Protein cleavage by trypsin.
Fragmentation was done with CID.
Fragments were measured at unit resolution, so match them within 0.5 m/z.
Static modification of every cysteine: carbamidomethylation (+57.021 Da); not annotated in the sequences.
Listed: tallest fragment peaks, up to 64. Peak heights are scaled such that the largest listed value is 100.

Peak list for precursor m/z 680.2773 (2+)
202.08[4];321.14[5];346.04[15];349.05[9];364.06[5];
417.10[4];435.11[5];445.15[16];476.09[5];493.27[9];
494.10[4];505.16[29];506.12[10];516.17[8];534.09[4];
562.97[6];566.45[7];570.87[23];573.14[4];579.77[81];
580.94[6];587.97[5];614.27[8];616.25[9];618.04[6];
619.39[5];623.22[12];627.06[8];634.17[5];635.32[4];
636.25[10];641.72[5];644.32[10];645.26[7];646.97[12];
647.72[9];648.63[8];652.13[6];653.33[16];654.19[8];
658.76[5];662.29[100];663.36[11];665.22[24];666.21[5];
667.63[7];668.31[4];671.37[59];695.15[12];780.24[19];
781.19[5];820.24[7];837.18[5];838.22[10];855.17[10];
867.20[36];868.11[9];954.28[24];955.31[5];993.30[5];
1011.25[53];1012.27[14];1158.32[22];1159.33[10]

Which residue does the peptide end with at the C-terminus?
Lysine, symbol K.

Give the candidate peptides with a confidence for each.
SNFGSSDCPSSSK
Estimated probability: 99%

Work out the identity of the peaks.
505.16 y5
665.22 y6
780.24 y7
867.20 y8
954.28 y9
1011.25 y10
1158.32 y11
579.77 y11²⁺
202.08 b2
349.05 b3
493.27 b5
695.15 b7
855.17 b8
993.30 y10-H2O
570.87 y11-H2O²⁺
476.09 b5-NH3
837.18 b8-H2O
838.22 b8-NH3
671.37 precursor-H2O²⁺
666.21 y6 M+1
781.19 y7 M+1
868.11 y8 M+1
955.31 y9 M+1
1012.27 y10 M+1
1159.33 y11 M+1